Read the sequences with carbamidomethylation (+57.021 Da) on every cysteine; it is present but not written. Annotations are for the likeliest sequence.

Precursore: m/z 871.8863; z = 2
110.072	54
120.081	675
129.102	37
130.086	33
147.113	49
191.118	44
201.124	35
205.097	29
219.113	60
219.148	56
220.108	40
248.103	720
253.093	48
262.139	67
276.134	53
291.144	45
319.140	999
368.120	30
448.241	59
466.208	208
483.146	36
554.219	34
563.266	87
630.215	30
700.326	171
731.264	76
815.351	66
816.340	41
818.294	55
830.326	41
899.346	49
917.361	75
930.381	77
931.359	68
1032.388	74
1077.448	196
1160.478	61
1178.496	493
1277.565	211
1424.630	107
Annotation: 110.072 = H immonium, 120.081 = F immonium, 129.102 = y1-H2O, 130.086 = y1-NH3, 147.113 = y1, 191.118 = internal-FA-CO, 201.124 = internal-VT, 219.113 = internal-FA, 220.108 = a2, 248.103 = b2, 253.093 = internal-DH, 262.139 = y2, 291.144 = a3, 319.140 = b3, 368.120 = internal-DDH, 448.241 = y4, 466.208 = b4, 483.146 = internal-DDHD, 563.266 = y5, 700.326 = y6, 815.351 = y7, 930.381 = y8, 1077.448 = y9, 1160.478 = y10-H2O, 1178.496 = y10, 1277.565 = y11, 1424.630 = y12
What it could be:
1) [Carbamyl]-GFAFVTFDDHDSVDK: 90%
Mods: carbamylation on the N-terminus | Calculated monoisotopic mass: 1741.7584 Da | Bond coverage: 12 of 14 | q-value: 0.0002 | Precursor neutral mass: 1741.758 Da | Order not fixed by the main ion series: G1-F2, S12-V13

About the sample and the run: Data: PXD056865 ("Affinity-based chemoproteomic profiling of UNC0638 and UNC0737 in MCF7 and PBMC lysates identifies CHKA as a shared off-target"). The sample originates from Homo sapiens. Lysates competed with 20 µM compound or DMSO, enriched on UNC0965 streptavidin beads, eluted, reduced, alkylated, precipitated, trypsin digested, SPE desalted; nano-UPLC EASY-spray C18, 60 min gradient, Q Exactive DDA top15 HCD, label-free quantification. The sample: strain: MCF7; material: whole cell lysate; extract: affinity pull-down on immobilised UNC0965 (biotinylated UNC0638). Protease: trypsin. Instrument = Q Exactive. Fragments with a clear isotope pattern were recalculated as singly charged ions.